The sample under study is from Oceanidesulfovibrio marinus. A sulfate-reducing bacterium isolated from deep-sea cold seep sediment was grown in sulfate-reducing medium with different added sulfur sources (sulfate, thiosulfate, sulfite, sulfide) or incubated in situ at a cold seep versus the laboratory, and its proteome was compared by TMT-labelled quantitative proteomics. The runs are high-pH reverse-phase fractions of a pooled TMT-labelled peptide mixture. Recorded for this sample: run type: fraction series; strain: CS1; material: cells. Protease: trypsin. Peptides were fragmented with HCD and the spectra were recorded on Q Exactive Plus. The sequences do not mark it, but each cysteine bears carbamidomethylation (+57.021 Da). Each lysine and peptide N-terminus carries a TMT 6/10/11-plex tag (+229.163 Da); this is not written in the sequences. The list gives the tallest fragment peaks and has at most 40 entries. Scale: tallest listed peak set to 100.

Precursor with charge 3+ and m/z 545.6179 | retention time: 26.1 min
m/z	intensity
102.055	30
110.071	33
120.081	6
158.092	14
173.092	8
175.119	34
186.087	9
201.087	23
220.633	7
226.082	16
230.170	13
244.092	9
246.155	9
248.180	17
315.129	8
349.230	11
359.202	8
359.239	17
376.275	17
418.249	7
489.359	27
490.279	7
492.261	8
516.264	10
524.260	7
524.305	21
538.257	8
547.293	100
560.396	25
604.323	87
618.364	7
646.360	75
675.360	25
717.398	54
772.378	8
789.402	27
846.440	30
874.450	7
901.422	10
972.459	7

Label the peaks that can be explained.
102.055 = immonium E | 158.092 = y1-17 | 173.092 = internal AE-28 | 175.119 = y1 | 186.087 = internal NA | 201.087 = internal AE | 226.082 = internal EN-18 | 230.170 = tag ion | 244.092 = internal EN | 246.155 = y2 | 315.129 = internal AEN | 359.239 = y3 | 418.249 = b2 | 490.279 = y4 | 547.293 = b3 | 604.323 = y6 | 618.364 = a4 | 646.360 = b4 | 675.360 = y7 | 717.398 = b5 | 772.378 = y8-17 | 789.402 = y8 | 846.440 = b6 | 901.422 = y9-17 | 972.459 = y10-17

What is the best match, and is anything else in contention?
STEVAENAGGMLAR, 99%